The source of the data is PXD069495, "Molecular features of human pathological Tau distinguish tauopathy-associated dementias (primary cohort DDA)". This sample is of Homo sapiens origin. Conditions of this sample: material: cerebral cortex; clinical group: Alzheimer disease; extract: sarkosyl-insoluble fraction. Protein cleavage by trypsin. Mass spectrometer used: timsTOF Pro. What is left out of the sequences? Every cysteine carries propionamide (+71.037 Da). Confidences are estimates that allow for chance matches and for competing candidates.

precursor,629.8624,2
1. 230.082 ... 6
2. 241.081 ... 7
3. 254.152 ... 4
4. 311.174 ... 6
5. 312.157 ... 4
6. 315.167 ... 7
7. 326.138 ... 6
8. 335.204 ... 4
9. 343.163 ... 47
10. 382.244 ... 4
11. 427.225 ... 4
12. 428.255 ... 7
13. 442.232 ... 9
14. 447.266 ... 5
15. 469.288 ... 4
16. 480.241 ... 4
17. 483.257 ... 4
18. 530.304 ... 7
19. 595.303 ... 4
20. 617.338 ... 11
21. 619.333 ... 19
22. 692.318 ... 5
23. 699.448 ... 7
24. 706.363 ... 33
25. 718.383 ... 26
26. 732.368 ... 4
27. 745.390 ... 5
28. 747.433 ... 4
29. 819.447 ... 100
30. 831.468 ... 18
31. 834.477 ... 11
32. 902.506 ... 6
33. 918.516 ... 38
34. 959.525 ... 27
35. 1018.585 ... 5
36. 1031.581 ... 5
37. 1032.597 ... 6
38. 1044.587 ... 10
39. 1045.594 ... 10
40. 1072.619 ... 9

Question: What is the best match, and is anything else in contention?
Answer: SVLGAITSVQQR
Estimated confidence: 0.99
Other possibilities: none

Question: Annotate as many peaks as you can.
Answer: SVQ internal at 315.167; b5 at 428.255; y4 at 530.304; y5 at 617.338; y6 at 718.383; y7 at 831.468; y8 at 902.506; y9 at 959.525; y10 at 1072.619